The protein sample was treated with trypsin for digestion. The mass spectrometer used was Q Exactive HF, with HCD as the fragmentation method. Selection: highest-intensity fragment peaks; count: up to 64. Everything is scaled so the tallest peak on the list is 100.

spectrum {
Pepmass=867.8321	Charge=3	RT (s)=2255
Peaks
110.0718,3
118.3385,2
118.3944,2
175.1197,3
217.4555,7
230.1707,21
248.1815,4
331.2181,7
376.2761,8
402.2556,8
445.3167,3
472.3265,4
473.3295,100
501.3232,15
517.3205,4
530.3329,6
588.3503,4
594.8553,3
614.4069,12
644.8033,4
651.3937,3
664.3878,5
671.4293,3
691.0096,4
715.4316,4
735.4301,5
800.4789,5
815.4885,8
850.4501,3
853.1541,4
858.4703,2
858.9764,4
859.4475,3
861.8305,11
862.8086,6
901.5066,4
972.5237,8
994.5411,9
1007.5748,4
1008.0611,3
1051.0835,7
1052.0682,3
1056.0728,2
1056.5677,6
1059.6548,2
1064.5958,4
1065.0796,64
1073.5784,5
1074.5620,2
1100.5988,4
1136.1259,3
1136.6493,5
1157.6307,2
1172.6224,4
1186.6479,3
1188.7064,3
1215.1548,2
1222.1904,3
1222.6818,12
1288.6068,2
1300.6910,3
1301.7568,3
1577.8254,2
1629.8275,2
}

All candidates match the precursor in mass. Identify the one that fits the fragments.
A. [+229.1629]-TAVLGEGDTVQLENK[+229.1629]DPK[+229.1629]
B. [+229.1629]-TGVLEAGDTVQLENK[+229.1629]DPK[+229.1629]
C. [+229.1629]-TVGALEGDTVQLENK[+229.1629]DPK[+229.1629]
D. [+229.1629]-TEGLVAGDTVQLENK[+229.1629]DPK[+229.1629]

Option A.

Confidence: 99%
Matched peaks:
230.1707 → whole tag
331.2181 → b1
376.2761 → y1
402.2556 → b2
473.3295 → y2
501.3232 → b3
530.3329 → y5^2
588.3503 → y3
594.8553 → y6^2
614.4069 → b4
651.3937 → y7^2
671.4293 → b5
715.4316 → y8^2
800.4789 → b6
815.4885 → y10^2
861.8305 → parent-18^3
901.5066 → y12^2
972.5237 → b8
994.5411 → y14^2
1007.5748 → b15^2
1051.0835 → y15^2
1056.0728 → b16-18^2
1056.5677 → b16-17^2
1059.6548 → y5
1065.0796 → b16^2
1073.5784 → b9
1100.5988 → y16^2
1136.1259 → y17^2
1172.6224 → b10
1188.7064 → y6
1300.6910 → b11